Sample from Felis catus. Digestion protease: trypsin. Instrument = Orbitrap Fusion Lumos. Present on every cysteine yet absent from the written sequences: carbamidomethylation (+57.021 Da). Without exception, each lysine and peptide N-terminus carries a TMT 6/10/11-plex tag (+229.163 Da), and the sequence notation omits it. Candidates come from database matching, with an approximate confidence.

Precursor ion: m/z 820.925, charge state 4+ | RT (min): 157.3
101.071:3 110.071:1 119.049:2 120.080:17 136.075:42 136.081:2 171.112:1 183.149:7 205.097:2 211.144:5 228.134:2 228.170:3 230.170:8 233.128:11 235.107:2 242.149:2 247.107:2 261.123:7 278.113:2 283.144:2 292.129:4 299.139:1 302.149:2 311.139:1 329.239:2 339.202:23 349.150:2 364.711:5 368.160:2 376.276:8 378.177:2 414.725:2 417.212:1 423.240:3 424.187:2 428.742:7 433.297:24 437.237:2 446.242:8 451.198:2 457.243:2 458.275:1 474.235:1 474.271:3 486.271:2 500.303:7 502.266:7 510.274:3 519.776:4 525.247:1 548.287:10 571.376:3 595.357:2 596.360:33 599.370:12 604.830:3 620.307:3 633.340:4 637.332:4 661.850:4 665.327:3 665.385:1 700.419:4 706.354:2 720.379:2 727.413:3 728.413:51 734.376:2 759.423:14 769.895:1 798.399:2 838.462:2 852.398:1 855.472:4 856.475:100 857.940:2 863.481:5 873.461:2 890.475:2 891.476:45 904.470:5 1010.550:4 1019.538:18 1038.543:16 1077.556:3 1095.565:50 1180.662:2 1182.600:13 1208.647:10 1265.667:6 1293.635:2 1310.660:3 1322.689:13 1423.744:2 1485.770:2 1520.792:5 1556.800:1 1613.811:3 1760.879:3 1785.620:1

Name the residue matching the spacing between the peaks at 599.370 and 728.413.
With a residue mass of 129.043, glutamate (E) matches the gap of 129.043.

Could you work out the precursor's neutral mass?
3279.671 Da, where the mass equals 4 times (m/z − 1.00728).

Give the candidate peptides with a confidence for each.
VGNVEYFGLGGYAGFPLQYYPYYGK (confidence 99%)

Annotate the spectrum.
imm Q at 101.071; imm F at 120.080; imm Y at 136.075; int. GL at 171.112; int. PL-CO at 183.149; int. FG at 205.097; int. PL at 211.144; int. GLG at 228.134; cleaved tag at 230.170; int. YP-CO at 233.128; int. YA at 235.107; int. LQ at 242.149; int. YP at 261.123; int. GGY at 278.113; int. YF-CO at 283.144; int. QY at 292.129; int. GFP at 302.149; int. YF at 311.139; b1+ at 329.239; int. PLQ at 339.202; int. GGYA at 349.150; int. YFG at 368.160; y1+ at 376.276; int. YYP at 424.187; y5++ at 428.742; y2+ at 433.297; int. FPLQ at 486.271; b3+ at 500.303; int. PLQY at 502.266; y6++ at 510.274; a4+ at 571.376; y3+ at 596.360; b4+ at 599.370; int. PLQYY at 665.327; a5+ at 700.419; b5+ at 728.413; y4+ at 759.423; y5+ at 856.475; a6+ at 863.481; b6-H2O+ at 873.461; b6+ at 891.476; a7+ at 1010.550; y6+ at 1019.538; b7+ at 1038.543; b8-H2O+ at 1077.556; b8+ at 1095.565; a9+ at 1180.662; y7+ at 1182.600; b9+ at 1208.647; b10+ at 1265.667; y8-NH3+ at 1293.635; y8+ at 1310.660; b11+ at 1322.689; y9+ at 1423.744; y10+ at 1520.792; b13+ at 1556.800; b14+ at 1613.811; b15+ at 1760.879

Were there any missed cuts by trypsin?
Count: 0.